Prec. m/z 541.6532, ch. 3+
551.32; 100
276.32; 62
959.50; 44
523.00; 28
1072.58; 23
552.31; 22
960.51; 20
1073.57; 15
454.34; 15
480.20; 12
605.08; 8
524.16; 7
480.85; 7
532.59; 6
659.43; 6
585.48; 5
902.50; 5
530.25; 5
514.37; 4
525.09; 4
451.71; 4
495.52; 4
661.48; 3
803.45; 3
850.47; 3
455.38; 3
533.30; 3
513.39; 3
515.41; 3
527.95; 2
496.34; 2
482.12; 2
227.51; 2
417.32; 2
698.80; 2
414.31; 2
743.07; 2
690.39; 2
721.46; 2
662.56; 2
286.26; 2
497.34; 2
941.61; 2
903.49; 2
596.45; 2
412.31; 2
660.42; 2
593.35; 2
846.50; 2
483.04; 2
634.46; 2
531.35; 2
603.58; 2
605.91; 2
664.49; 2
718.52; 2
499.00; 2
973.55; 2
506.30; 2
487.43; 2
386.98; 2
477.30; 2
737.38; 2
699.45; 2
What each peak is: y2 (286.26), y4 (454.34), y5 (551.32), y5²⁺ (276.32), y7 (721.46), y13²⁺ (698.80), b6 (690.39), b7 (803.45), b8 (902.50), b8²⁺ (451.71), b9 (959.50), b9²⁺ (480.20), b10 (1072.58), b11²⁺ (585.48), b9-H2O (941.61), y4 iso1 (455.38), y5 iso1 (552.31), b8 iso1 (903.49), b9 iso1 (960.51), b10 iso1 (1073.57)
Proposed sequence: LLGQFMLVGIPPAPR[Methyl] - 0.85; or other - 0.15
Theoretical neutral mass: 1621.9378 Da
Precursor error: -0.0 ppm
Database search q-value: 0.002
Measured neutral mass: 1621.938 Da
Order not fixed by the main ion series: G3-M6, P12-A13, P14-R15

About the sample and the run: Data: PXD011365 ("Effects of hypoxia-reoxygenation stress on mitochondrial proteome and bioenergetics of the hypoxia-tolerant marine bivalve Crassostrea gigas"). Material from Magallana gigas was analysed. Sample details: material: gill mitochondria; extract: phosphoprotein-enriched mitochondrial proteins. For digestion, trypsin was used. Fragment masses are of low resolution, good to about 0.5 m/z.